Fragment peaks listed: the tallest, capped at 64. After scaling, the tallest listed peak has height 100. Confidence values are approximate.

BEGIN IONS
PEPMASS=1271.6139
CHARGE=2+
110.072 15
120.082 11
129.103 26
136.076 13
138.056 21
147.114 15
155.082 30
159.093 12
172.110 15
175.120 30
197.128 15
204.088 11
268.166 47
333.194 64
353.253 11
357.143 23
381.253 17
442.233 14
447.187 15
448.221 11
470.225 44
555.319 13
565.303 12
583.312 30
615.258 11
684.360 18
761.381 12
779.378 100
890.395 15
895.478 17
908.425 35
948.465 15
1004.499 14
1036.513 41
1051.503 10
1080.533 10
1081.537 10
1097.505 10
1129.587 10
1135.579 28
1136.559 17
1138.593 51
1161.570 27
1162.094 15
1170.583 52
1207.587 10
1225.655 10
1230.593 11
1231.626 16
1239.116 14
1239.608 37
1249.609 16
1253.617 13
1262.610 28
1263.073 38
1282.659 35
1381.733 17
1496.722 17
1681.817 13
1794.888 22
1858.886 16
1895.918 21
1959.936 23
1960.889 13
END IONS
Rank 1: SDPGLLTNTM(+15.99)DVFVKEPSFDWK (99%)
Modified residues: oxidation on M10 | Elemental formula: C115H172N26O37S | Theoretical neutral mass: 2541.2097 Da | Error: +1.4 ppm | Intensity explained: 68% | From protein: DNA-dependent protein kinase catalytic subunit (PRKDC, P78527) | Protein positions: 3993-4014 | Observed mass: 2541.213 Da | Residues the ladder does not order: S1-D2, P3-G4, N8-M10, P17-F19
Fragment annotation: 779.38 y(6)+, 333.19 y(2)+, 1170.58 y(20)++, 1138.59 y(20)-CH4SO++, 268.17 int PGL, 470.23 b(5)+, 1036.51 y(8)+, 1282.66 y(10)+, 908.43 y(7)+, 583.31 b(6)+, 155.08 int PG, 1135.58 y(9)+, 1262.61 precursor-H2O++, 1161.57 y(20)-H2O++, 129.10 y(1)-H2O+, 357.14 b(4)+, 1959.94 y(16)+, 1794.89 y(15)-CH4SO+, 1895.92 y(16)-CH4SO+, 684.36 b(7)+, 1381.73 y(11)+, 381.25 int PGLL, 1496.72 y(12)+, 1858.89 y(15)+, 147.11 y(1)+, 1162.09 y(20)-NH3++, 890.40 y(7)-H2O+, 447.19 int PSFD, 442.23 a(5)+, 555.32 a(6)+, 159.09 imm. W, 761.38 y(6)-H2O+, 565.30 b(6)-H2O+, 448.22 y(3)+, 120.08 imm. F

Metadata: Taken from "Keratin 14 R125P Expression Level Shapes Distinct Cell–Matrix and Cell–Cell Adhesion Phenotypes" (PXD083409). Material from Homo sapiens was analysed. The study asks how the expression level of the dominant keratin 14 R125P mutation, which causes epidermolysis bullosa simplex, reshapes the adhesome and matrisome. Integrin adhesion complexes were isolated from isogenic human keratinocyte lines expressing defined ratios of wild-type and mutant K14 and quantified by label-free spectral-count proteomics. Sample details: material: integrin adhesion complexes from keratinocytes; time: 72 h culture; extract: DTBP-crosslinked integrin adhesion complex isolation, in-gel trypsin digestion. Protein digestion was performed with trypsin. Measured on Q Exactive HF.